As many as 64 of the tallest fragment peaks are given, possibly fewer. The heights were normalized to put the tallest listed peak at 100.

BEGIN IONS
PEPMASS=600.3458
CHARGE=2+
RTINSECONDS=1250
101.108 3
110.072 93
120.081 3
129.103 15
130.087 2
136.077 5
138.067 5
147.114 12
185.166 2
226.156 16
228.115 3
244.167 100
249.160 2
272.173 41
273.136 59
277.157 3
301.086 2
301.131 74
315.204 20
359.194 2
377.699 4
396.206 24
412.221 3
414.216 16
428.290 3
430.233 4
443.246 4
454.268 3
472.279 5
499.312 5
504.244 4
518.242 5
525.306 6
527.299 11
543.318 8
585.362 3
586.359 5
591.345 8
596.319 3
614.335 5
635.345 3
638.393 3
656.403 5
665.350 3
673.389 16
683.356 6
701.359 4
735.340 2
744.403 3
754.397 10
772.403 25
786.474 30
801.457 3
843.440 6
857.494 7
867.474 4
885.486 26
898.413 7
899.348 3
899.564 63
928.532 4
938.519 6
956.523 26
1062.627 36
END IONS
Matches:
  HYLLSSALAPK | 99%
Mods: none
Monoisotopic mass: 1198.6710 Da
Mass error: +5.0 ppm
Bonds covered: 10 of 10
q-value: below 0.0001
Protein: Glycoside hydrolase superfamily (DEACI_0573, A0A8S0WLB4)
Neutral mass: 1198.677 Da
Fragment ions: 244.167: y2, 110.072: imm. H, 301.131: b2, 899.564: y9, 273.136: a2, 1062.627: y10, 786.474: y8, 885.486: b8, 956.523: b9, 772.403: b7, 396.206: b3-18, 315.204: y3, 414.216: b3, 226.156: y2-18, 673.389: y7, 129.103: y1-18, 147.114: y1, 527.299: b4, 754.397: b7-18, 591.345: precursor-18^2+, 857.494: a8, 938.519: b9-18, 683.356: b6-18, 136.077: imm. Y, 586.359: y6, 614.335: b5, 377.699: b7-18^2+, 928.532: a9, 867.474: b8-18, 701.359: b6, 443.246: b8^2+, 428.290: y4, 277.157: internal YL, 744.403: a7, 101.108: imm. K, 596.319: b5-18, 359.194: internal LSSA, 130.087: y1-17, 249.160: internal YL-28

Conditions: Source organism: Acididesulfobacillus acetoxydans. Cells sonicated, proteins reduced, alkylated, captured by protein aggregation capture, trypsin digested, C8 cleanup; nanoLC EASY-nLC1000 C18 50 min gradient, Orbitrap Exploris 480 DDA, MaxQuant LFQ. The sample: strain: DSM 29876; material: cells; medium: anoxic basal medium with glycerol and yeast extract; time: mid-exponential phase; treatment: sulfate as electron acceptor (20 mM sulfate). Proteins were digested with trypsin. Tandem mass spectra were obtained on Orbitrap Exploris 480 by means of HCD fragmentation.